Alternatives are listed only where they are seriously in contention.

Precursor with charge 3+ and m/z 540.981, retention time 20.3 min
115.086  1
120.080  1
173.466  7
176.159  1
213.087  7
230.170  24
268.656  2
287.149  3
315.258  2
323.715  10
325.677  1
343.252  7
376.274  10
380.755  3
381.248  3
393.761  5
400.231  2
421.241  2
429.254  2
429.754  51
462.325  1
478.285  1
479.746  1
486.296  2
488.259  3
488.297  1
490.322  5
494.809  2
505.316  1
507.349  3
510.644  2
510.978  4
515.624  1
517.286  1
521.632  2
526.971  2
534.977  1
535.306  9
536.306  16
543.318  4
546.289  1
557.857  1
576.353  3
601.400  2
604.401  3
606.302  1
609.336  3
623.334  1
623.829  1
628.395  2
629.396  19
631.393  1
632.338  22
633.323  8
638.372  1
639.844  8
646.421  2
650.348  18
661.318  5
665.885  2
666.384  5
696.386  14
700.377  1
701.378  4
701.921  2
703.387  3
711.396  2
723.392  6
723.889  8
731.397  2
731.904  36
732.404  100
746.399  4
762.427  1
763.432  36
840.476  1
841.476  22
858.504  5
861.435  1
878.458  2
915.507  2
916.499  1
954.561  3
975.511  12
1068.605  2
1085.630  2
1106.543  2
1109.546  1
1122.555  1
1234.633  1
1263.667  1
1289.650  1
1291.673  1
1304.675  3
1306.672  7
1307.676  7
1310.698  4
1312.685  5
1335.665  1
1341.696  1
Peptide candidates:
- [TMT6plex]-LFRPDLNC[Carbamidomethyl]K[TMT6plex] [firm, 99%]
Mods: a TMT 6/10/11-plex tag on the N-terminus, carbamidomethylation on C8 and a TMT 6/10/11-plex tag on K9
Calculated mass: 1619.9223 Da
Backbone bonds with an ion: 8 of 8
Protein: Branched-chain-amino-acid aminotransferase (CTHT_0062930, G0SE93)
Protein positions: 131-139
Taxon: Chaetomium thermophilum
Measured neutral mass: 1619.921 Da
Explained peaks:
- 429.75: b5 2+
- 763.43: y4
- 230.17: intact tag
- 632.34: y3-H2O
- 841.48: b5-NH3
- 629.40: b3-NH3
- 650.35: y3
- 536.31: y2
- 975.51: y6
- 376.27: y1
- 323.72: b3 2+
- 535.31: p-NH3 3+
- 633.32: y3-NH3
- 639.84: y8 2+
- 343.25: b1
- 213.09: int PD
- 490.32: b2
- 858.50: b5
- 543.32: b7 2+
- 746.40: y4-NH3
- 954.56: b6-NH3
- 488.26: y6 2+
- 878.46: y5
- 315.26: a1
- 486.30: b6 2+
- 1085.63: b7
- 646.42: b3
- 1068.61: b7-NH3
- 268.66: y2 2+
- 421.24: b5-NH3 2+
- 325.68: y3 2+
- 861.44: y5-NH3
- 534.98: p-H2O 3+
- 120.08: F immonium
- 623.33: b8 2+
- 479.75: y6-NH3 2+
- 462.33: a2

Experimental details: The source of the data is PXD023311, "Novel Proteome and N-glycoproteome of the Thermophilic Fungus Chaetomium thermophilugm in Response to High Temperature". Species of origin: Thermochaetoides thermophila. Digestion: trypsin. How were the spectra acquired? On Q Exactive Plus, using HCD.